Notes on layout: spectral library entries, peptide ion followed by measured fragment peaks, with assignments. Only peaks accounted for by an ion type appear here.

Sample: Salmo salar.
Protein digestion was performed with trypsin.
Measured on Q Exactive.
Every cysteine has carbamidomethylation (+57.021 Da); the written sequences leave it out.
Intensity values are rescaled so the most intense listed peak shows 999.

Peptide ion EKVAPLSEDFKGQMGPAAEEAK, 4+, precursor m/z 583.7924
218.15	521	y_2
240.13	438	b_2-H2O
258.14	223	b_2
329.18	370	y_3-H2O
332.11	263	internal SED
347.19	203	y_3
357.21	208	b_3
358.18	441	y_7^2
410.24	534	b_4-H2O
428.25	323	b_4
476.23	318	y_4
547.27	637	y_5
608.80	177	y_12^2
618.31	678	y_6
715.36	999	y_7
772.38	637	y_8
903.43	265	y_9
1088.50	455	y_11
Chance of being right: 99%